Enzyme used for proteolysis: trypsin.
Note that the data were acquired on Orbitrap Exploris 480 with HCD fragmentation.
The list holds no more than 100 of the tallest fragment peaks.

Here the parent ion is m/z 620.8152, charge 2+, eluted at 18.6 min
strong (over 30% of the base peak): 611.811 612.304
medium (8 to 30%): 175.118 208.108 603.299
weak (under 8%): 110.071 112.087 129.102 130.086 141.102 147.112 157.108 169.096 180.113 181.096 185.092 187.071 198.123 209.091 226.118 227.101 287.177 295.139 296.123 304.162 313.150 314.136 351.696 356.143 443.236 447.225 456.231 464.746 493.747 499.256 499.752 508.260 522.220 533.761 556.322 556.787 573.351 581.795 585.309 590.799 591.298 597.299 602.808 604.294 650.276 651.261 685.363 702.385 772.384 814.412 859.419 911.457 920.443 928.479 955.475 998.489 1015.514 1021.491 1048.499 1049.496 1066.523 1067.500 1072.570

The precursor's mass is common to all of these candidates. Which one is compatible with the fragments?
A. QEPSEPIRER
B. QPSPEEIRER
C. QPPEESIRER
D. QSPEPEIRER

Answer: B (QPSPEEIRER). b and y ions matched: 6 for A, 14 for B, 9 for C and 11 for D.

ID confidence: confident
Explained peaks:
612.304 parent-NH3^2
611.811 parent-H2O^2
175.118 y1
208.108 b2-H2O
508.260 y8^2
456.231 y7-NH3^2
556.787 y9^2
464.746 y7^2
1015.514 y8
928.479 y7
911.457 y7-NH3
998.489 y8-NH3
685.363 y5-NH3
533.761 b9^2
556.322 y4-NH3
1049.496 b9-NH3
209.091 b2-NH3
443.236 y3-NH3
351.696 y5^2
295.139 b3-H2O
814.412 y6-NH3
573.351 y4
304.162 y2
1048.499 b9-H2O
227.101 internal PE
226.118 b2
1066.523 b9
112.087 Imm-R-NH3
499.752 y8-NH3^2
522.220 b5-NH3
356.143 internal PEE
185.092 internal PS
313.150 b3
296.123 b3-NH3
314.136 internal SPE
920.443 b8-NH3
702.385 y5
198.123 a2
651.261 b6-NH3
157.108 y1-H2O
650.276 b6-H2O
499.256 y8-H2O^2